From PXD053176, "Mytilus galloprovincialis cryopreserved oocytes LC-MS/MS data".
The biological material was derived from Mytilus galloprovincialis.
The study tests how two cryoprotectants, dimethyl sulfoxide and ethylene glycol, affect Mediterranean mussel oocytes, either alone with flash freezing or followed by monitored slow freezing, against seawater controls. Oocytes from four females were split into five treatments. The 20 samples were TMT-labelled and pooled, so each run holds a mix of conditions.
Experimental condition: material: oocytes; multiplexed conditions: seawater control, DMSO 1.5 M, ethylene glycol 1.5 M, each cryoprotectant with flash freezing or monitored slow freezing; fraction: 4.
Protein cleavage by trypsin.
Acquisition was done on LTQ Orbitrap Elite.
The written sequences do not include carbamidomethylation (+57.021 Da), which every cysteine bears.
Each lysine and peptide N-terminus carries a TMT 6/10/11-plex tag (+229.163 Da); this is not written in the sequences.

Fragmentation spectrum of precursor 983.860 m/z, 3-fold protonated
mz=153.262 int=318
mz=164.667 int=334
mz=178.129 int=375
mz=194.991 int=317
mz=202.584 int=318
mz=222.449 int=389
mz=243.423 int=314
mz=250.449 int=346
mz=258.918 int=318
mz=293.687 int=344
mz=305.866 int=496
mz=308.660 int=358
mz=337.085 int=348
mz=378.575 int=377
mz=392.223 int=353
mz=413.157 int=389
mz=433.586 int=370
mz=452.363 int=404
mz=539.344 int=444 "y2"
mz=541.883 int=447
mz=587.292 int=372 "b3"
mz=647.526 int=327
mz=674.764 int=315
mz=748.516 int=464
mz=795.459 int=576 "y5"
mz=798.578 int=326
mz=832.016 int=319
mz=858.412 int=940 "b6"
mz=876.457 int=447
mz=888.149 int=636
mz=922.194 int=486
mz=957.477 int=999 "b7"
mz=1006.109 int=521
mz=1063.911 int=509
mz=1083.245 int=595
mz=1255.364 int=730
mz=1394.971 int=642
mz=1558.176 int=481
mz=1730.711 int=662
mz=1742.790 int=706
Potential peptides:
1. DQNVDGVLAAVDATIDSQIAGQYK, 0.60
2. something unlisted, 0.40